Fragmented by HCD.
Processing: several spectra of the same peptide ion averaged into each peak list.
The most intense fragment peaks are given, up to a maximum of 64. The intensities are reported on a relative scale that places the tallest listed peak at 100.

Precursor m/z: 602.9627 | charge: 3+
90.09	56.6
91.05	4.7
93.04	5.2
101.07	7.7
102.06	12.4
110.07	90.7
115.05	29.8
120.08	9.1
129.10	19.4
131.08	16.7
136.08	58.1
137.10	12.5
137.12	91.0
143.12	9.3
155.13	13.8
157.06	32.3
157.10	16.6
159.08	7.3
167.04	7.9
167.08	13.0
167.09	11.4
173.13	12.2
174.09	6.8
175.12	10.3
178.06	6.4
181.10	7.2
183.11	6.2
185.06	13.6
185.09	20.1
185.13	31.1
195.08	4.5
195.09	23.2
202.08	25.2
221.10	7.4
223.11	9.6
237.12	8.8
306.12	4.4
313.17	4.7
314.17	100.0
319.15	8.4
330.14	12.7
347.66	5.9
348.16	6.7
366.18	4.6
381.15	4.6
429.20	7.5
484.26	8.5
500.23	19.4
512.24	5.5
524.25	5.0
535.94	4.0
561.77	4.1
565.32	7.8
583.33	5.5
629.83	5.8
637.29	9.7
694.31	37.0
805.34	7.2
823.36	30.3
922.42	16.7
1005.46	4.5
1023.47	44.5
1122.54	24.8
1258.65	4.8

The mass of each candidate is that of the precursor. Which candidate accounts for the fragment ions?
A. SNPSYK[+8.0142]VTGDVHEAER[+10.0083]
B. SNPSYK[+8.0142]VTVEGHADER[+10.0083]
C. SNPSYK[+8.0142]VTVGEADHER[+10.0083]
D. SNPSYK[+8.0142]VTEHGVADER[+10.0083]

B, SNPSYK[+8.0142]VTVEGHADER[+10.0083]. The b and y ions that match come to 10 for A, 17 for B, 13 for C and 12 for D.

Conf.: near certain
Interpreted peaks: 102.06: imm(E) | 110.07: imm(H) | 136.08: imm(Y) | 157.10: internal PS-CO | 167.08: internal PS-H2O | 167.09: internal GH-CO | 174.09: a2 | 185.06: b2-NH3 | 185.09: internal PS | 185.13: y1 | 195.09: internal GH | 202.08: b2 | 314.17: y2 | 319.15: y5^2 | 330.14: internal PSY-H2O | 347.66: y6^2 | 348.16: internal PSY | 381.15: internal GHAD | 429.20: y3 | 484.26: internal PSYK[+8.0142] | 500.23: y4 | 512.24: y9^2 | 535.94: y14^3 | 561.77: y10^2 | 583.33: internal PSYK[+8.0142]V | 629.83: y11^2 | 637.29: y5 | 694.31: y6 | 805.34: y7-H2O | 823.36: y7 | 922.42: y8 | 1005.46: y9-H2O | 1023.47: y9 | 1122.54: y10 | 1258.65: y11